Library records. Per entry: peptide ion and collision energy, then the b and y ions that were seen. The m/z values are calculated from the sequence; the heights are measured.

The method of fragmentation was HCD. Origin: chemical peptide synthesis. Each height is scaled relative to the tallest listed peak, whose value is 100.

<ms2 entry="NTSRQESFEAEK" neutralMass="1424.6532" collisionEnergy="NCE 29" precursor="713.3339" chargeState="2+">
<mz>147.113 216.098 276.155 347.193 459.231 475.720 476.235 540.241 575.760 605.789 623.304 656.312 710.336 716.332 803.364 950.433 967.437 1079.475 1150.512 1279.555</mz>
<intensity>74 11 50 71 14 10 23 38 21 11 10 15 13 28 22 30 25 100 62 88</intensity>
<assignment>"y1" "b2" "y2" "y3" "b4" "b8²⁺" "y4" "b9²⁺" "b10²⁺" "y10²⁺" "y5" "y11²⁺" "y6" "b6" "b7" "b8" "y8" "b9" "b10" "b11"</assignment>
</ms2>

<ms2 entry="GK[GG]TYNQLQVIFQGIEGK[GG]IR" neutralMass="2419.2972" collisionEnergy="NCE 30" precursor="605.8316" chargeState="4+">
<mz>175.119 288.203 300.167 339.664 401.214 403.693 460.235 507.788 564.278 573.799 581.322 587.362 630.341 637.864 678.321 687.399 716.405 751.428 806.379 829.489 886.510 919.463 1014.569 1047.522 1161.637 1274.722</mz>
<intensity>14 10 16 17 12 16 11 16 13 5 52 53 5 27 15 20 86 31 57 15 100 16 30 14 34 10</intensity>
<assignment>"y1" "y2" "b2" "b5²⁺" "b3" "b6²⁺" "b7²⁺" "y8²⁺" "b4" "b9²⁺" "y9²⁺" "y4" "b10²⁺" "y10²⁺" "b5" "y11²⁺" "y5" "y12²⁺" "b6" "y6" "y7" "b7" "y8" "b8" "y9" "y10"</assignment>
</ms2>

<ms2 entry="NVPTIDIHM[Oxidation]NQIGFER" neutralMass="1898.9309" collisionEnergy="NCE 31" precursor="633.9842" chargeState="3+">
<mz>175.119 214.119 226.119 304.162 451.230 505.740 508.251 574.269 621.336 630.811 688.325 744.867 749.394 795.391 843.917 863.437 1010.472 1147.531 1260.615 1375.642</mz>
<intensity>18 32 1 3 2 2 33 23 15 23 17 28 7 30 100 17 13 14 3 3</intensity>
<assignment>"y1" "b2" "y3²⁺" "y2" "y3" "y8²⁺" "y4" "y9²⁺" "y5" "y10²⁺" "y11²⁺" "y12²⁺" "y6" "y13²⁺" "y14²⁺" "y7" "y8" "y9" "y10" "y11"</assignment>
</ms2>

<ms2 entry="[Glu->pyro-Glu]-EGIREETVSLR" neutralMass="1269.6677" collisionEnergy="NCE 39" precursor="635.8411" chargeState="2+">
<mz>169.061 175.119 282.145 288.203 348.669 375.235 399.193 438.246 474.303 492.243 495.272 551.814 567.289 575.351 696.331 704.394 797.379 833.436 896.447 983.479 1096.563</mz>
<intensity>2 100 7 10 1 25 5 11 13 2 3 2 6 27 15 20 17 20 9 14 5</intensity>
<assignment>"b2" "y1" "b3" "y2" "b6²⁺" "y3" "b7²⁺" "b4" "y4" "b9²⁺" "y8²⁺" "y9²⁺" "b5" "y5" "b6" "y6" "b7" "y7" "b8" "b9" "b10"</assignment>
</ms2>

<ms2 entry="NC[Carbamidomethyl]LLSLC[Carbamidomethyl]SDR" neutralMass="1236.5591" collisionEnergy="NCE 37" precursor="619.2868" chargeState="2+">
<mz>175.119 275.081 290.146 377.178 388.165 501.249 537.209 650.293 737.325 850.409 963.493 1123.523</mz>
<intensity>40 76 3 9 38 1 25 26 100 89 57 1</intensity>
<assignment>"y1" "b2" "y2" "y3" "b3" "b4" "y4" "y5" "y6" "y7" "y8" "y9"</assignment>
</ms2>